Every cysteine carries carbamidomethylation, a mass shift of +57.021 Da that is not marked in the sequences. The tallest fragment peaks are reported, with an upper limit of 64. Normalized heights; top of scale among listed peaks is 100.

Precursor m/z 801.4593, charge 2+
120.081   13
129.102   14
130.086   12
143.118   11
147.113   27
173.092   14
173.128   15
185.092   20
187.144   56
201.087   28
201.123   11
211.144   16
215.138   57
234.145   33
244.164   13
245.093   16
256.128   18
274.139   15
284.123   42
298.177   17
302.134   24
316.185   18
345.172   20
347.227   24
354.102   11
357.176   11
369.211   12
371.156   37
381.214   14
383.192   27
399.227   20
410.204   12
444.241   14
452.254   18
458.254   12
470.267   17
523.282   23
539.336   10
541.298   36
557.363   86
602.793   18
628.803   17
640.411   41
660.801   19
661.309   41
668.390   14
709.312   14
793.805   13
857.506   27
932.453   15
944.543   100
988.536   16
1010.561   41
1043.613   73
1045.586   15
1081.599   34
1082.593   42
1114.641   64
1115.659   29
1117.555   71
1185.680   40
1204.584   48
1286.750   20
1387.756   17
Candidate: TLTTAAVSTAQPILSK
Reliability: confident
Also possible: none
Molecular formula: C70H124N18O24; Calculated monoisotopic mass: 1600.9036 Da; Bonds covered: 11 of 15; From protein: Perilipin-3 (Plin3, Q9DBG5); Position in protein: 69-84; Observed mass: 1600.904 Da; Residues the ladder does not order: T1-L2, T9-Q11, P12-I13
Matched peaks:
120.081   13 ?
129.102   14 y1-H2O
130.086   12 y1-NH3
143.118   11 ?
147.113   27 y1
173.092   14 internal-TA
173.128   15 internal-LS-CO
185.092   20 ?
187.144   56 a2
201.087   28 ?
201.123   11 internal-LS
211.144   16 internal-PI
215.138   57 b2
234.145   33 y2
244.164   13 ?
245.093   16 ?
256.128   18 internal-TTA-H2O
274.139   15 internal-TTA
284.123   42 ?
298.177   17 b3-H2O
302.134   24 ?
316.185   18 b3
345.172   20 ?
347.227   24 y3
354.102   11 ?
357.176   11 ?
369.211   12 ?
371.156   37 ?
381.214   14 ?
383.192   27 ?
399.227   20 b4-H2O
410.204   12 ?
444.241   14 ?
452.254   18 ?
458.254   12 ?
470.267   17 ?
523.282   23 ?
539.336   10 ?
541.298   36 b6-H2O
557.363   86 y5
602.793   18 ?
628.803   17 ?
640.411   41 ?
660.801   19 ?
661.309   41 ?
668.390   14 y6-NH3
709.312   14 ?
793.805   13 ?
857.506   27 y8
932.453   15 ?
944.543   100 y9
988.536   16 ?
1010.561   41 ?
1043.613   73 y10
1045.586   15 ?
1081.599   34 ?
1082.593   42 ?
1114.641   64 y11
1115.659   29 ?
1117.555   71 ?
1185.680   40 y12
1204.584   48 ?
1286.750   20 ?
1387.756   17 ?

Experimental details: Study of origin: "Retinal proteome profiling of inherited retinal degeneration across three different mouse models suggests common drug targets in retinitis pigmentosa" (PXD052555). Sampled organism(s): Mus musculus. The sample: material: retina; genotype: Pde6b rd10 homozygous; health: retinitis pigmentosa model; time: postnatal day 38; setting: dark rearing to postnatal day 28, then cyclic light rearing for 9 days; sex: male. Proteolysis was carried out with trypsin. Run on Q Exactive, fragmented with HCD.